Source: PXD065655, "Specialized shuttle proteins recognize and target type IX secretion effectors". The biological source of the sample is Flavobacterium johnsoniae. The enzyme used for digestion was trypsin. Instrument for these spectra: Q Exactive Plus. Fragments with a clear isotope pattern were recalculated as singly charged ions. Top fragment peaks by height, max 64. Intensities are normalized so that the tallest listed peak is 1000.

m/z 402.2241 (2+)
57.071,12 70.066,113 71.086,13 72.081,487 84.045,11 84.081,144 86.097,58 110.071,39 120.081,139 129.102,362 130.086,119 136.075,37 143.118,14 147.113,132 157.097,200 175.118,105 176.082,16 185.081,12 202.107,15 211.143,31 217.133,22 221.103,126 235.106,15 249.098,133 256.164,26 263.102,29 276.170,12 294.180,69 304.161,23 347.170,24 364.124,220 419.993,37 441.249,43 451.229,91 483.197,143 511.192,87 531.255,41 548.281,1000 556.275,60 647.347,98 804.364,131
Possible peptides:
- GVVPFER - 0.99
Calculated mass: 802.4337 Da | Mass error: -0.1 ppm | Share of listed intensity explained: 60% | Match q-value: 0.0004 | Observed mass: 802.434 Da | Order not fixed by the main ion series: G1-V2
Fragment assignments:
70.066  imm(P)
72.081  imm(V)
84.045  imm(E-H2O)
120.081  imm(F)
129.102  a2
157.097  b2
175.118  y1
256.164  b3
304.161  y2
451.229  y3
531.255  y4-NH3
548.281  y4
647.347  y5